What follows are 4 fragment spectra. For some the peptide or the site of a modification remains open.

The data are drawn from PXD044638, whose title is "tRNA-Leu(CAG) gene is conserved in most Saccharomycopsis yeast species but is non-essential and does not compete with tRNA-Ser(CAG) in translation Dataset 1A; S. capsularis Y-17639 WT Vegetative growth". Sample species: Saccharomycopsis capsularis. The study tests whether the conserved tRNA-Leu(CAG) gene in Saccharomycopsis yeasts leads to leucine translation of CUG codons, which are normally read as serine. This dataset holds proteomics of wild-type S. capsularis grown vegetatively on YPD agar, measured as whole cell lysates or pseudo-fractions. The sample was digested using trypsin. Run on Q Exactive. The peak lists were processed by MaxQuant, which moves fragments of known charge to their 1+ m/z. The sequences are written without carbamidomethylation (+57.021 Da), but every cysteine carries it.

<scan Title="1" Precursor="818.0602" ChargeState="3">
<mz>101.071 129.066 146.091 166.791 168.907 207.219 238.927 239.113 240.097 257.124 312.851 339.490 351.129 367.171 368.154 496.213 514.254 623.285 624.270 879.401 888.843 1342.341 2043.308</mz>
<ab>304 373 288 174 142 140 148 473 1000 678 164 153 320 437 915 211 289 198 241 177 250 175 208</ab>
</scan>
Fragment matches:
  257.124 b(2)+
  514.254 y(4)-NH3+
  239.113 b(2)-H2O+
  240.097 b(2)-NH3+
  367.171 b(3)-H2O+
  368.154 b(3)-NH3+
  496.213 b(4)-NH3+
  623.285 b(5)-H2O+
  624.270 b(5)-NH3+
  879.401 b(7)-H2O+
  101.071 a(1)+
Proposed sequence: QQQQQQQQQQQQQQQQQQK [60%] or anything else [40%]

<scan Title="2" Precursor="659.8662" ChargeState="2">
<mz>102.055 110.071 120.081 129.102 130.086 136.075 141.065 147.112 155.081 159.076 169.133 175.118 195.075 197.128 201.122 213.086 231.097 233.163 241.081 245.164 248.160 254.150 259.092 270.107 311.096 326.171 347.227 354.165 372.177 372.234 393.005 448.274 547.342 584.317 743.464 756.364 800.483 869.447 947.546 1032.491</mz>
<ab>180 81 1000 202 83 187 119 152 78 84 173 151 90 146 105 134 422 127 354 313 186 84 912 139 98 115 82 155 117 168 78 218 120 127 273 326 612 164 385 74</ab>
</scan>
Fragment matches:
  147.112 y(1)+
  248.160 y(2)+
  347.227 y(3)+
  448.274 y(4)+
  547.342 y(5)+
  743.464 y(7)+
  372.234 y(7)++
  800.483 y(8)+
  947.546 y(9)+
  259.092 b(2)+
  372.177 b(3)+
  129.102 y(1)-H2O+
  130.086 y(1)-NH3+
  241.081 b(2)-H2O+
  354.165 b(3)-H2O+
  102.055 a(1)+
  231.097 a(2)+
  155.081 internal GP
  169.133 internal PV-CO
  197.128 internal PV
  201.122 internal VT
  254.150 internal GPV
  120.081 immonium F
Proposed sequence: EEIFGPVVTVTK [90%] or EEIFGPVVSLTK [10%]
Error: -0.1 ppm

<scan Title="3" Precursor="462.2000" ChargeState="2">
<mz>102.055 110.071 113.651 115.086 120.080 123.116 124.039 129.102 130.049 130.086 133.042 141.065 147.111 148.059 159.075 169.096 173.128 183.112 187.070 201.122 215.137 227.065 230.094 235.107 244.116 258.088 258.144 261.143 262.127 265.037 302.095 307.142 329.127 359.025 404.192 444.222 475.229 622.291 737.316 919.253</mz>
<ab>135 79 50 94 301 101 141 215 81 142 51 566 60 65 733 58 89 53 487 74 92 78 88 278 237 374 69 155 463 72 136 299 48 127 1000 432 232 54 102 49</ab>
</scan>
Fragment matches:
  147.111 y(1)+
  307.142 y(2)+
  404.192 y(3)+
  475.229 y(4)+
  622.291 y(5)+
  737.316 y(6)+
  187.070 b(2)+
  302.095 b(3)+
  129.102 y(1)-H2O+
  130.086 y(1)-NH3+
  159.075 a(2)+
  169.096 internal AP
  230.094 internal PC-CO
  258.088 internal PC
  329.127 internal APC
  102.055 immonium E
  120.080 immonium F
  133.042 immonium C(cam)
Proposed sequence: GEDFAPCK [95%]
Error: -0.0 ppm

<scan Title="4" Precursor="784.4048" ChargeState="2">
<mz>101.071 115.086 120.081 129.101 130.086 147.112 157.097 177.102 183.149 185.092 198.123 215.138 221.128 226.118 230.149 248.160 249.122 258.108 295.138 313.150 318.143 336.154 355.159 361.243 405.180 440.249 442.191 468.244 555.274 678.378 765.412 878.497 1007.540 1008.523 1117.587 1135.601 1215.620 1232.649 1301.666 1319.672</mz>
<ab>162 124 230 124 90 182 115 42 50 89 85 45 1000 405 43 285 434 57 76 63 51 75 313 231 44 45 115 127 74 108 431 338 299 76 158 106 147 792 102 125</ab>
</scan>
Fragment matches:
  147.112 y(1)+
  248.160 y(2)+
  361.243 y(3)+
  678.378 y(6)+
  765.412 y(7)+
  878.497 y(8)+
  1007.540 y(9)+
  1135.601 y(10)+
  1319.672 y(12)+
  249.122 b(2)+
  129.101 y(1)-H2O+
  130.086 y(1)-NH3+
  230.149 y(2)-H2O+
  1117.587 y(10)-H2O+
  1301.666 y(12)-H2O+
  221.128 a(2)+
  157.097 internal AP(+15.99)-CO
  185.092 internal AP(+15.99)
  215.138 internal LT
  258.108 internal QE
  313.150 internal AP(+15.99)Q
  405.180 internal SSMV
  442.191 internal AP(+15.99)QE
  101.071 immonium Q
  120.081 immonium F
Proposed sequence: TFAP(+15.99)QEISSMVLTK [65%] or anything else [35%]